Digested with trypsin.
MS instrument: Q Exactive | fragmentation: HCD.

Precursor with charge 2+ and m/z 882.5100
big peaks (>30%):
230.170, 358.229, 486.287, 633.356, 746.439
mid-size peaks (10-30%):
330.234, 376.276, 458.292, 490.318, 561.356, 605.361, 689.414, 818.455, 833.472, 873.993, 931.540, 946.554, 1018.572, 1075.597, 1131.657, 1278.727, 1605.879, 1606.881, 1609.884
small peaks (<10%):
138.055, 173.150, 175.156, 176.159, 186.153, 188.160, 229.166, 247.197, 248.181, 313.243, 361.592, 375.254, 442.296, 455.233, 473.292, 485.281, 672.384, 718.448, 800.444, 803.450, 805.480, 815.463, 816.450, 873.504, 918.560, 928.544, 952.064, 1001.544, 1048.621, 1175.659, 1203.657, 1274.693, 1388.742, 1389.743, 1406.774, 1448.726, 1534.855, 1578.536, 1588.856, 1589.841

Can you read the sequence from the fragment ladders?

The precursor ion (m/z 882.5100, charge 2+) has a neutral mass of 1763.005 Da.

Beginning at water plus a proton (19.018), read the y ions from the C-terminus:
y1 376.276: +357.258 = K(+229.16)
y2 490.318: +114.042 = N
y3 561.356: +71.038 = A
y4 689.414: +128.058 = Q
y5 818.455: +129.041 = E
y6 931.540: +113.085 = L/I
y7 1018.572: +87.032 = S
y8 1131.657: +113.085 = L/I
y9 1278.727: +147.070 = F
y10 1406.774: +128.047 = Q
Subtracting the last y ion from MH+: 357.24 = Q with the terminal +229.16

b ions in order from the N-terminus, measured from a proton (1.007):
b1 358.229: +357.222 = Q with the terminal +229.16
b2 486.287: +128.058 = Q
b3 633.356: +147.069 = F
b4 746.439: +113.083 = L/I
b5 833.472: +87.033 = S
b6 946.554: +113.082 = L/I
b7 1075.597: +129.043 = E
b8 1203.657: +128.060 = Q
b9 1274.693: +71.036 = A
b10 1388.742: +114.049 = N
Final b -> MH+ less water: 357.26 = K(+229.16)

The peptide assignment is [TMT6plex]-QQFLSLEQANK[TMT6plex], for which the calculated mass is 1762.998 Da. These steps cannot tell L from I.

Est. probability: 0.99
Peak identities:
230.170  whole tag
330.234  a(1)
358.229  b(1)
376.276  y(1)
458.292  a(2)
473.292  y(2)-NH3
486.287  b(2)
490.318  y(2)
561.356  y(3)
605.361  a(3)
633.356  b(3)
672.384  y(4)-NH3
689.414  y(4)
718.448  a(4)
746.439  b(4)
800.444  y(5)-H2O
805.480  a(5)
815.463  b(5)-H2O
816.450  b(5)-NH3
818.455  y(5)
833.472  b(5)
873.504  precursor-H2O^2
873.993  precursor-NH3^2
918.560  a(6)
928.544  b(6)-H2O
931.540  y(6)
946.554  b(6)
1001.544  y(7)-NH3
1018.572  y(7)
1075.597  b(7)
1131.657  y(8)
1175.659  a(8)
1203.657  b(8)
1274.693  b(9)
1278.727  y(9)
1388.742  b(10)
1389.743  b(10) M+1
1406.774  y(10)